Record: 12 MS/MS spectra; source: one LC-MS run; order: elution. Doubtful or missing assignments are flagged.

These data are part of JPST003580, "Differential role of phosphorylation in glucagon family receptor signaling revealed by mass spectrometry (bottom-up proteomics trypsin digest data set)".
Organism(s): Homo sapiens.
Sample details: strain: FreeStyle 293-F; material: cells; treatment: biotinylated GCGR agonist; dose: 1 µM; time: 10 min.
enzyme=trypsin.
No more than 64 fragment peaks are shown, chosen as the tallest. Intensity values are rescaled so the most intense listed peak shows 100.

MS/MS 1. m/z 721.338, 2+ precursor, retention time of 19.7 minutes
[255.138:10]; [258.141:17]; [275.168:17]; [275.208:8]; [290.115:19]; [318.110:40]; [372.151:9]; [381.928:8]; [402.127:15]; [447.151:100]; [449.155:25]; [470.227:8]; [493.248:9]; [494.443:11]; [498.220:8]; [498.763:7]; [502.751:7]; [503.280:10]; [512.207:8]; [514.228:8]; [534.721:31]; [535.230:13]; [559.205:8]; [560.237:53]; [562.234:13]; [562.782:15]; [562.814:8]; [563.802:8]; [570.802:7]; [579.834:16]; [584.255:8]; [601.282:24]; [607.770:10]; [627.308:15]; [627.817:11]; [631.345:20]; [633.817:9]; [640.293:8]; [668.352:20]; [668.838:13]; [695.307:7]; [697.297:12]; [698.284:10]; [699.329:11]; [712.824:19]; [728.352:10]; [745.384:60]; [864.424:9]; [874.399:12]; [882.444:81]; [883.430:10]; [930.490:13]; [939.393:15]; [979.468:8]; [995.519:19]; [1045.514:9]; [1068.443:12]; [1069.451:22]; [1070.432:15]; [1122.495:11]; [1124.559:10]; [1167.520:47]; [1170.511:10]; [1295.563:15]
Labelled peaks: 275.168 (y2+ +QK) | 503.280 (y4+ +EV) | 631.345 (y5+ +Q) | 745.384 (y6+ +N) | 882.444 (y7+ +H) | 995.519 (y8+ +L) | 1124.559 (y9+ +E) | 562.782 (y9++) | 627.308 (y10++ +E) | 318.110 (b2+ +[Carbamidomethyl]-ME) | 447.151 (b3+ +E) | 560.237 (b4+ +L) | 697.297 (b5+ +H) | 939.393 (b7+ +NQ) | 1068.443 (b8+ +E) | 534.721 (b8++) | 1167.520 (b9+ +V) | 584.255 (b9++) | 1295.563 (b10+ +Q) | 258.141 (y2-NH3+) | 728.352 (y6-NH3+) | 864.424 (y7-H2O+) | 290.115 (a2+) | 712.824 (p-NH3++) | 372.151 (int NQE) | 493.248 (int LHNQ)
Rank 1: [Carbamidomethyl]-MEELHNQEVQK
Confidence: fairly confident, 90%
PTMs: carbamidomethylation on the N-terminus
Formula: C59H96N18O22S
Theoretical neutral mass: 1440.6667 Da
Protein match: Non-POU domain-containing octamer-binding protein (NONO, Q15233)
Location: 326-336
Neutral mass: 1440.661 Da

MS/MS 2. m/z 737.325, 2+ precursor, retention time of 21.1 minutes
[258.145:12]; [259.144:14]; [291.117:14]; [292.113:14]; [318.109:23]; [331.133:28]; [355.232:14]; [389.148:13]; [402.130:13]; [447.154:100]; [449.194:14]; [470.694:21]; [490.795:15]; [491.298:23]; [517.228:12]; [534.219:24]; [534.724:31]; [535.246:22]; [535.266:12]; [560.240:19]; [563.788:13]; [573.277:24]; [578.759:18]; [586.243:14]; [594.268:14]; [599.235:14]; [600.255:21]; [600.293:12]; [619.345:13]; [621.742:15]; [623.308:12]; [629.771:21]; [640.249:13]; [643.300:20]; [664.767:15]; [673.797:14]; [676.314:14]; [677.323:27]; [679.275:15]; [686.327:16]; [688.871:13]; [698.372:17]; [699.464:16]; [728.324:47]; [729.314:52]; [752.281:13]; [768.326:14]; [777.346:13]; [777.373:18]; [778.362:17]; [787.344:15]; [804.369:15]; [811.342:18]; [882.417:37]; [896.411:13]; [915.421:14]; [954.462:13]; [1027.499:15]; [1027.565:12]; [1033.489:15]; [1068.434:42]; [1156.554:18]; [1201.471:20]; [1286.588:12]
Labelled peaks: 535.246 (y4+) | 777.346 (y6+ +NQ) | 1027.499 (y8+ +LH) | 1156.554 (y9+ +E) | 643.300 (y10++ +E) | 318.109 (b2+ +[Carbamidomethyl]-ME) | 447.154 (b3+ +E) | 560.240 (b4+ +L) | 811.342 (b6+ +HN) | 1068.434 (b8+ +QE) | 534.724 (b8++) | 600.255 (b9++ +M) | 258.145 (y2-NH3+) | 896.411 (y7-H2O+) | 449.194 (y7-NH3++) | 679.275 (b5-H2O+) | 728.324 (p-H2O++) | 389.148 (int QEM)
Rank 1: [Carbamidomethyl]-MEELHNQEMQK
Confidence: fairly confident, 90%
PTMs: carbamidomethylation on the N-terminus
Formula: C59H96N18O22S2
Theoretical neutral mass: 1472.6388 Da
Protein match: Splicing factor, proline- and glutamine-rich (SFPQ, P23246)
Location: 549-559
Neutral mass: 1472.635 Da

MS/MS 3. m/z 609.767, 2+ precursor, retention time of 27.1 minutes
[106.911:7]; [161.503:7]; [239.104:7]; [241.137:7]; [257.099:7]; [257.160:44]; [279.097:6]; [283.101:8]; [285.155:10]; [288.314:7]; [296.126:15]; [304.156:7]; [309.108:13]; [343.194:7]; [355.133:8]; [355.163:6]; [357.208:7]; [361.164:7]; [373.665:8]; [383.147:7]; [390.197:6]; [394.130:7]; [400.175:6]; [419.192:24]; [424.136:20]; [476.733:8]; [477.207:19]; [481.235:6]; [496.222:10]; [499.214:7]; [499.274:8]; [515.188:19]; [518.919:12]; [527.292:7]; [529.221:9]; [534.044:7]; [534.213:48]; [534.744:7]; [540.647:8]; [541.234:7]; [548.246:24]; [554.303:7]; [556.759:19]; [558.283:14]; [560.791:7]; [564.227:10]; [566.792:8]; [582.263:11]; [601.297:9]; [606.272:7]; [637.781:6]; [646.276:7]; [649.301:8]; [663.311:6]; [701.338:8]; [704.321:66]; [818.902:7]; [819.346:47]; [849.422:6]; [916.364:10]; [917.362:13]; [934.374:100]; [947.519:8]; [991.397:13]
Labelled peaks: 304.156 (y2+ +ER) | 419.192 (y3+ +D) | 534.213 (y4+ +D) | 704.321 (y6+ +GI) | 819.346 (y7+ +D) | 934.374 (y8+ +D) | 285.155 (b2+ +[Carbamidomethyl]-NL) | 400.175 (b3+ +D) | 916.364 (y8-H2O+) | 257.160 (a2+)
Rank 1: [Carbamidomethyl]-NLDDGIDDER
Confidence: leaning, 70%
Neutral mass: 1217.519 Da

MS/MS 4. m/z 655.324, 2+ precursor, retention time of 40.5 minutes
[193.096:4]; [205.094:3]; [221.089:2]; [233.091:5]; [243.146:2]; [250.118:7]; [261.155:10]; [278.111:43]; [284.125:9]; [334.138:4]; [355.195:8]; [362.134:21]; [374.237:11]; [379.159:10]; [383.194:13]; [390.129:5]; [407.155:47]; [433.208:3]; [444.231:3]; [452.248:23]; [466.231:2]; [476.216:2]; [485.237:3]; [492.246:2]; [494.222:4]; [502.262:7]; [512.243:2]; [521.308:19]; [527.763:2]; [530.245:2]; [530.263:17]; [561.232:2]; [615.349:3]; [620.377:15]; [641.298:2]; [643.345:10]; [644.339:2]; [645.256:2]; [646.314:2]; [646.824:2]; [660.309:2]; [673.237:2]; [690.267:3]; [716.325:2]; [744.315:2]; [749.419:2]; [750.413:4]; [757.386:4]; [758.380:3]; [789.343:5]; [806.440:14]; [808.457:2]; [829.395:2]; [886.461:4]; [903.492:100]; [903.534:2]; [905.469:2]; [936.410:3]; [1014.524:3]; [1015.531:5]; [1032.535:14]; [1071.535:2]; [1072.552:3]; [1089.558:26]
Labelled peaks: 261.155 (y2+ +NK) | 374.237 (y3+ +I) | 521.308 (y4+ +F) | 620.377 (y5+ +V) | 749.419 (y6+ +E) | 806.440 (y7+ +G) | 903.492 (y8+ +P) | 452.248 (y8++) | 1032.535 (y9+ +E) | 1089.558 (y10+ +G) | 221.089 (b1+ +[Carbamidomethyl]-Y) | 278.111 (b2+ +G) | 407.155 (b3+ +E) | 561.232 (b5+ +PG) | 690.267 (b6+ +E) | 789.343 (b7+ +V) | 936.410 (b8+ +F) | 243.146 (y2-H2O+) | 886.461 (y8-NH3+) | 1014.524 (y9-H2O+) | 1071.535 (y10-H2O+) | 193.096 (a1+) | 250.118 (a2+) | 379.159 (a3+) | 646.314 (p-H2O++) | 284.125 (int GEP) | 383.194 (int PGEV) | 433.208 (int GEVF) | 530.263 (int PGEVF) | 643.345 (int PGEVFI)
Rank 1: [Carbamidomethyl]-YGEPGEVFINK
Confidence: fairly confident, 85%
PTMs: carbamidomethylation on the N-terminus
Formula: C60H88N14O19
Theoretical neutral mass: 1308.6350 Da
Protein match: Splicing factor, proline- and glutamine-rich (SFPQ, P23246)
Location: 320-330
Neutral mass: 1308.633 Da

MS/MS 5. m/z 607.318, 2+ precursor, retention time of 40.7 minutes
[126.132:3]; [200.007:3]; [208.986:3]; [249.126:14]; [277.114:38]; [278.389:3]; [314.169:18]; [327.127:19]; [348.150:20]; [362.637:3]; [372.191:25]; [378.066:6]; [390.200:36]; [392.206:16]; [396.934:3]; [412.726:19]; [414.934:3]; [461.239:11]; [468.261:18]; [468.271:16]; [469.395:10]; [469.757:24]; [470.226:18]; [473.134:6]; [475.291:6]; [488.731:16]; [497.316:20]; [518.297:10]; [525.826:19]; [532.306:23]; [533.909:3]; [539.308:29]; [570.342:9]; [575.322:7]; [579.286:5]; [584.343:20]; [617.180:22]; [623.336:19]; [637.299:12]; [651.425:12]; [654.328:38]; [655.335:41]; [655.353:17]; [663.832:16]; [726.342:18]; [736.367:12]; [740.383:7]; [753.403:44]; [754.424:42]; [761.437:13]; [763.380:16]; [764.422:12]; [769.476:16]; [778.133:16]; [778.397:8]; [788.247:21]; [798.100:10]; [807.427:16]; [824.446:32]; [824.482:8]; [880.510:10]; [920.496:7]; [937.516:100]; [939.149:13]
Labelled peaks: 468.271 (y3+ +VH[Carbamidomethyl]R) | 539.308 (y4+ +A) | 654.328 (y5+ +D) | 753.403 (y6+ +V) | 824.446 (y7+ +A) | 412.726 (y7++) | 937.516 (y8+ +L) | 277.114 (b2+ +FE) | 390.200 (b3+ +L) | 461.239 (b4+ +A) | 637.299 (y5-NH3+) | 736.367 (y6-NH3+) | 920.496 (y8-NH3+) | 372.191 (b3-H2O+) | 249.126 (a2+)
Rank 1: FELAVDAVH[Carbamidomethyl]R
Confidence: leaning, 70%
Neutral mass: 1212.621 Da

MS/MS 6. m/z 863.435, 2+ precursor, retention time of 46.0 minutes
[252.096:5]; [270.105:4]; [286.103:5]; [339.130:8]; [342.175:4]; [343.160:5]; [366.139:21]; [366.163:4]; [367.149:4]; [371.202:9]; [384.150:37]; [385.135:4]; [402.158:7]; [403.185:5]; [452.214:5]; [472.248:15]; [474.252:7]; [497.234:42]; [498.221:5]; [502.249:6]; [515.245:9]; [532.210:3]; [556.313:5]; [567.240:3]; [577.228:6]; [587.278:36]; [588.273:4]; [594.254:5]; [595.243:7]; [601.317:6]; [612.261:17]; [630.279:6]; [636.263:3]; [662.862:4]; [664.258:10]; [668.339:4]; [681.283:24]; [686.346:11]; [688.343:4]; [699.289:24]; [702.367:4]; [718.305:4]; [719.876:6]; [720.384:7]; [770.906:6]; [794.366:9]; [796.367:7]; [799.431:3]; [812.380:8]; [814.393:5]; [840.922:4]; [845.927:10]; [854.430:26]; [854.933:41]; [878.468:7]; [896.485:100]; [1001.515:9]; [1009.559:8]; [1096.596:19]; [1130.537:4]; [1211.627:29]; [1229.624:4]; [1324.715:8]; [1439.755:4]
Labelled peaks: 371.202 (y3+ +HSK) | 472.248 (y4+ +T) | 587.278 (y5+ +D) | 686.346 (y6+ +V) | 799.431 (y7+ +L) | 896.485 (y8+ +P) | 1009.559 (y9+ +L) | 1096.596 (y10+ +S) | 1211.627 (y11+ +D) | 1324.715 (y12+ +L) | 662.862 (y12++) | 719.876 (y13++ +N) | 402.158 (b3+ +[Carbamidomethyl]-ETN) | 515.245 (b4+ +L) | 630.279 (b5+ +D) | 668.339 (y6-H2O+) | 878.468 (y8-H2O+) | 270.105 (b2-H2O+) | 384.150 (b3-H2O+) | 385.135 (b3-NH3+) | 497.234 (b4-H2O+) | 498.221 (b4-NH3+) | 612.261 (b5-H2O+) | 699.289 (b6-H2O+) | 812.380 (b7-H2O+) | 854.430 (p-H2O++) | 854.933 (p-NH3++) | 343.160 (int NLD) | 720.384 (y13++ iso1)
Rank 1: [Carbamidomethyl]-ETNLDSLPLVDTHSK
Confidence: tentative, 45%
Other contenders: E[Carbamidomethyl]TNLDSLPLVDTHSK (doubtful, 15%)
Same sequence; the site is what is uncertain.
Neutral mass: 1724.855 Da

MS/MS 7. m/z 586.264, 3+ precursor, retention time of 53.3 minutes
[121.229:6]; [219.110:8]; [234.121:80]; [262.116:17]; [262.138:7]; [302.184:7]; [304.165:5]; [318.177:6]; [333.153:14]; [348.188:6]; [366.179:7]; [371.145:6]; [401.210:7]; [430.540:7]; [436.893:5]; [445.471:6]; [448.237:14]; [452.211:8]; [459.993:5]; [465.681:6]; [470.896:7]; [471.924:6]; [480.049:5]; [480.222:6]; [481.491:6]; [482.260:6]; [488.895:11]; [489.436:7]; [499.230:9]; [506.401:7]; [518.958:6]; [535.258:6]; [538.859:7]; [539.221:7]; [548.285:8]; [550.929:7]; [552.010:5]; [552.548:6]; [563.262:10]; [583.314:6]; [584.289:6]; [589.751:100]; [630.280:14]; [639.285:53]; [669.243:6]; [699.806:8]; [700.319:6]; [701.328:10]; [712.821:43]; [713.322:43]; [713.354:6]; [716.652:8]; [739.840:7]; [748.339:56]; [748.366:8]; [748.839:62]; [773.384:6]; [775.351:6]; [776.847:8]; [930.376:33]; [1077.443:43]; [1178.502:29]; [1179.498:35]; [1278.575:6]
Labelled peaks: 262.138 (y2+ +DK) | 448.237 (y4+ +SV) | 563.262 (y5+ +D) | 700.319 (y6+ +H) | 930.376 (y8+ +DD) | 1077.443 (y9+ +F) | 539.221 (y9++) | 1178.502 (y10+ +T) | 589.751 (y10++) | 639.285 (y11++ +V) | 712.821 (y12++ +F) | 262.116 (b2+ +[Carbamidomethyl]-GF) | 333.153 (b3+ +A) | 480.222 (b4+ +F) | 748.339 (b13++) | 630.280 (y11-H2O++) | 739.840 (y13-NH3++) | 234.121 (a2+) | 219.110 (int FA) | 348.188 (int FVT) | 366.179 (int FAF) | 713.322 (y12++ iso1) | 748.839 (b13++ iso1) | 1179.498 (y10+ iso1)
Rank 1: [Carbamidomethyl]-GFAFVTFDDHDSVDK
Confidence: tentative, 60%
Neutral mass: 1755.770 Da

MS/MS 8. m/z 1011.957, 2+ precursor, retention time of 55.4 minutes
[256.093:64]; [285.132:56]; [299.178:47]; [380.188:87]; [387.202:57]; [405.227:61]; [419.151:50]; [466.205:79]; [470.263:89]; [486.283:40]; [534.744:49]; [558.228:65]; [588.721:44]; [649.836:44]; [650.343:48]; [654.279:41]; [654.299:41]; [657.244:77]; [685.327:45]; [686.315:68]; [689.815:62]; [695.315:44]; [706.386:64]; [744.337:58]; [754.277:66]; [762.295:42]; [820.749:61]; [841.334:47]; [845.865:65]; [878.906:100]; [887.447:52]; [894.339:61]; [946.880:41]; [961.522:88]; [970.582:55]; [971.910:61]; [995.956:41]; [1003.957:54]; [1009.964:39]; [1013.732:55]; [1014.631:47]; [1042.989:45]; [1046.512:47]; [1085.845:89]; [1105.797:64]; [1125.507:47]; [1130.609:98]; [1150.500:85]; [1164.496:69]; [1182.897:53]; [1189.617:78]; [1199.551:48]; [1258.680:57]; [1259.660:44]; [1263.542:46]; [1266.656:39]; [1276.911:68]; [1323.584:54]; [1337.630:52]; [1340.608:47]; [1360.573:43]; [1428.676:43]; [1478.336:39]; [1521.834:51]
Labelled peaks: no assignments
Rank 1: no peptide assigned
Neutral mass: 2021.899 Da

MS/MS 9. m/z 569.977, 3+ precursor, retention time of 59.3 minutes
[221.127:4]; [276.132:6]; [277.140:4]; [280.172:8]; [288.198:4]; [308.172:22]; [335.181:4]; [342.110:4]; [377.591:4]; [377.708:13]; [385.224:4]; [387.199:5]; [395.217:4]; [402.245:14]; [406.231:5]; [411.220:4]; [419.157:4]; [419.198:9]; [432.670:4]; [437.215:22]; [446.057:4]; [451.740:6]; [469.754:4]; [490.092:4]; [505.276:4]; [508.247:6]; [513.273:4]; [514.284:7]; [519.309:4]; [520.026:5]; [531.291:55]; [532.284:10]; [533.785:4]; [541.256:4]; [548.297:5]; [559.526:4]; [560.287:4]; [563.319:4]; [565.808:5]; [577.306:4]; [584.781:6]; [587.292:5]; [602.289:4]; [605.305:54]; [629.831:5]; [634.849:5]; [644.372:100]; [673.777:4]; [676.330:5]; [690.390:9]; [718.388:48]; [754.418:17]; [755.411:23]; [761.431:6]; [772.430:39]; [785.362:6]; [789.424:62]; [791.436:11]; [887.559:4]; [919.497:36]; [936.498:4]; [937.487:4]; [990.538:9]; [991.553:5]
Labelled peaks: 402.245 (y3+ +LNR) | 531.291 (y4+ +E) | 644.372 (y5+ +L) | 772.430 (y6+ +Q) | 919.497 (y7+ +F) | 990.538 (y8+ +A) | 308.172 (b2+ +[Carbamidomethyl]-HL) | 437.215 (b3+ +E) | 605.305 (b5+ +PA) | 718.388 (b6+ +L) | 789.424 (b7+ +A) | 395.217 (b7++) | 936.498 (b8+ +F) | 385.224 (y3-NH3+) | 513.273 (y4-H2O+) | 754.418 (y6-H2O+) | 755.411 (y6-NH3+) | 377.708 (y6-H2O++) | 451.740 (y7-NH3++) | 419.198 (b3-H2O+) | 587.292 (b5-H2O+) | 280.172 (a2+) | 577.306 (a5+) | 690.390 (a6+) | 761.431 (a7+) | 276.132 (int FQ)
Rank 1: [Carbamidomethyl]-HLEPALAFQLELNR
Confidence: tentative, 45%
Other contenders: H[Carbamidomethyl]LEPALAFQLELNR (doubtful, 30%)
Same sequence; the site is what is uncertain.
Neutral mass: 1706.909 Da

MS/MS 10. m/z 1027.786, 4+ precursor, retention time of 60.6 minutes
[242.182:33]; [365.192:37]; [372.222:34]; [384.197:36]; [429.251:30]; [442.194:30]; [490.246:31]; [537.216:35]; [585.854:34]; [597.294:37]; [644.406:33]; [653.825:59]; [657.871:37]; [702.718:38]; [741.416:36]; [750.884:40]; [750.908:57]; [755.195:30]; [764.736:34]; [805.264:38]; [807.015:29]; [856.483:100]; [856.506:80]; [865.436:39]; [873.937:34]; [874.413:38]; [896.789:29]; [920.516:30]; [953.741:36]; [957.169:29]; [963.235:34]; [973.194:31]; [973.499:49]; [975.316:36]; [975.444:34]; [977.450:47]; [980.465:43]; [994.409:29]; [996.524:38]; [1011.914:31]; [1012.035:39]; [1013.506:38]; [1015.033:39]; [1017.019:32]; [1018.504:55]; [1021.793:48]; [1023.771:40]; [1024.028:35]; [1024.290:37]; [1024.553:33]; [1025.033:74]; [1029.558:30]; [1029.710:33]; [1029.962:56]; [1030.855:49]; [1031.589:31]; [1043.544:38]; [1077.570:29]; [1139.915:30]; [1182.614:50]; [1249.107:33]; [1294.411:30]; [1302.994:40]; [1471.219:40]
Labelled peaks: 644.406 (y6+) | 856.483 (y8+ +PD) | 585.854 (y11++ +VSK) | 920.516 (y17++) | 597.294 (b9++) | 653.825 (b10++ +L) | 741.416 (y7-H2O+) | 865.436 (b14-NH3++)
Rank 1: [Carbamidomethyl]-KLHEEEIQELQAQIQEQHVQIDVDVSKPDLTAALR
Confidence: doubtful, 20%
Other contenders: KLH[Carbamidomethyl]EEEIQELQAQIQEQHVQIDVDVSKPDLTAALR (doubtful, 10%)
Same sequence; the site is what is uncertain.
Neutral mass: 4107.115 Da

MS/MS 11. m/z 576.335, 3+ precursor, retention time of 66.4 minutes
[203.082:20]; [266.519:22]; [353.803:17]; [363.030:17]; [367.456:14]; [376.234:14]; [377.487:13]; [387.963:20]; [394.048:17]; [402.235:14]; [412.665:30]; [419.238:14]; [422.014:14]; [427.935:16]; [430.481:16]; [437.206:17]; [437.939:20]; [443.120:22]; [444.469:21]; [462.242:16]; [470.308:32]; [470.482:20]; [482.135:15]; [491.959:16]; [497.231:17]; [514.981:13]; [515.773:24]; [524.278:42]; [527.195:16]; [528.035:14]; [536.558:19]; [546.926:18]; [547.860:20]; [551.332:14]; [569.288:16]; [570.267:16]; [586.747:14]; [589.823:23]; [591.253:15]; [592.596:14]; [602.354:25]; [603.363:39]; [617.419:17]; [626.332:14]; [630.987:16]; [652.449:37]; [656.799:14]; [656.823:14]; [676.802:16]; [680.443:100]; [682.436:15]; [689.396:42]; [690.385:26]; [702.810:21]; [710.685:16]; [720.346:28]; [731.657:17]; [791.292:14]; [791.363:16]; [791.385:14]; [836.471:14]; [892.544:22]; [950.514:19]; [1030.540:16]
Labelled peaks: 602.354 (y5+) | 689.396 (y6+ +S) | 836.471 (y7+ +F) | 950.514 (y8+ +N) | 524.278 (y9++ +P) | 470.308 (b4+) | 680.443 (b6+ +PL) | 1030.540 (y9-NH3+) | 515.773 (y9-NH3++) | 652.449 (a6+)
Rank 1: RISLPLPNFSSLNLR
Confidence: fairly confident, 90%
PTMs: none
Formula: C78H131N23O21
Theoretical neutral mass: 1725.9890 Da
Protein match: Vimentin (VIM, P08670)
Location: 410-424
Neutral mass: 1725.983 Da
Specificity: one end was not made by the enzyme

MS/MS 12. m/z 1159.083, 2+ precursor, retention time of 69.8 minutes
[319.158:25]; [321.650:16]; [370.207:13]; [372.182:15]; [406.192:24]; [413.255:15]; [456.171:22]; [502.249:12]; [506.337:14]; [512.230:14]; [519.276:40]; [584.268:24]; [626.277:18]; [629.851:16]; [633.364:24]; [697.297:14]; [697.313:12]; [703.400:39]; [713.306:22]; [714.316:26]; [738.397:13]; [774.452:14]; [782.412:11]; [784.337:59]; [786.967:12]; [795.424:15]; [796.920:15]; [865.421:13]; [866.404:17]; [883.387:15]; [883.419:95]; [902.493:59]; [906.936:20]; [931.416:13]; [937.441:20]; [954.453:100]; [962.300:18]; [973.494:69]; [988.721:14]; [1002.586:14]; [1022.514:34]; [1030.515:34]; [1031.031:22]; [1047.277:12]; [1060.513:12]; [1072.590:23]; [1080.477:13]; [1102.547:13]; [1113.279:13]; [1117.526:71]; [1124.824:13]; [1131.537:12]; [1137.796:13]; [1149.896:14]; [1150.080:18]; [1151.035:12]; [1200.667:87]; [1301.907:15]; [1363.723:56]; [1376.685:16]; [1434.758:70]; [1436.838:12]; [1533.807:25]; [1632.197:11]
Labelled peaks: 319.158 (y3+ +GDK) | 406.192 (y4+ +S) | 519.276 (y5+ +L) | 703.400 (y7+ +AI) | 902.493 (y9+ +QA) | 1072.590 (y11+ +AV) | 1200.667 (y13+ +GA) | 1363.723 (y14+ +Y) | 1434.758 (y15+ +A) | 1533.807 (y16+ +V) | 973.494 (y20++) | 1030.515 (y21++ +N) | 372.182 (b3+ +[Carbamidomethyl]-SIN) | 584.268 (b5+ +PD) | 713.306 (b6+ +E) | 784.337 (b7+ +A) | 883.419 (b8+ +V) | 954.453 (b9+ +A) | 1117.526 (b10+ +Y) | 502.249 (y5-NH3+) | 865.421 (b8-H2O+) | 866.404 (b8-NH3+) | 937.441 (b9-NH3+) | 1150.080 (p-H2O++) | 370.207 (int AAVQ) | 456.171 (int NPDE) | 512.230 (int PDEAV)
Rank 1: [Carbamidomethyl]-SINPDEAVAYGAAVQAAILSGDK
Confidence: leaning, 75%
Neutral mass: 2316.151 Da